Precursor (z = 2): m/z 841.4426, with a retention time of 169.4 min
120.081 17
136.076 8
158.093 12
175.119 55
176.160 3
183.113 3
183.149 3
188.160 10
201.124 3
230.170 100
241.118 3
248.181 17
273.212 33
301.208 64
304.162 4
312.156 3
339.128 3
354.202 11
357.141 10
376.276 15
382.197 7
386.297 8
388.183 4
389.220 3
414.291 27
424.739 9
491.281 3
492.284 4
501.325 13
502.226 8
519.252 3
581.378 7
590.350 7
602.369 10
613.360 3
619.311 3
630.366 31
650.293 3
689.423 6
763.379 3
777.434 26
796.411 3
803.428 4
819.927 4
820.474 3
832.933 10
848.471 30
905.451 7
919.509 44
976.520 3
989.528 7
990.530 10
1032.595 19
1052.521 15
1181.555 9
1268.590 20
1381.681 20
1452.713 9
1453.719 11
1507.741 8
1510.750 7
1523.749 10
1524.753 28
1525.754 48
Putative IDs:
  (tmt)-ALSEFAALMNTER (99%)
PTMs: a TMT 6/10/11-plex tag on the N-terminus | Chemical formula: C70[13C]4H121N18[15N]O23S | Monoisotopic mass: 1680.8708 Da | Precursor error: -0.1 ppm | Share of listed intensity explained: 68% | Bond coverage: 11 of 12 | Taxon: Homo sapiens | Order taken from the database: N10-T11
Labelled peaks: imm(F) at 120.081; y1-NH3 at 158.093; y1 at 175.119; int LS-H2O at 183.113; int LS at 201.124; cleaved tag at 230.170; a1 at 273.212; b1 at 301.208; y2 at 304.162; a2 at 386.297; y3-NH3 at 388.183; b2 at 414.291; b3 at 501.325; y4-NH3 at 502.226; y4 at 519.252; a4 at 602.369; b4 at 630.366; y5 at 650.293; y6 at 763.379; b5 at 777.434; a6 at 820.474; prec-NH3²⁺ at 832.933; b6 at 848.471; y8 at 905.451; b7 at 919.509; b8 at 1032.595; y9 at 1052.521; y10 at 1181.555; y11 at 1268.590; y12 at 1381.681

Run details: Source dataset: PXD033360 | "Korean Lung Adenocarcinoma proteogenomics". Sample organism: Homo sapiens. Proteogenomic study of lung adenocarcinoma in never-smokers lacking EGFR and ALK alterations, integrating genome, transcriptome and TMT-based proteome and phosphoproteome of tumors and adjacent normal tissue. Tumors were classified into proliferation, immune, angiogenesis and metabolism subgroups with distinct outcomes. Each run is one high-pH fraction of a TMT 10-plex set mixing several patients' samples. Sample details: material: lung tissue; clinical group: never-smoker lung adenocarcinoma without EGFR or ALK alteration; extract: tryptic peptides, high-pH reversed-phase fraction, global proteome; fraction: 11. Peptides were produced with trypsin as the protease. Instrument and fragmentation method: Q Exactive, HCD.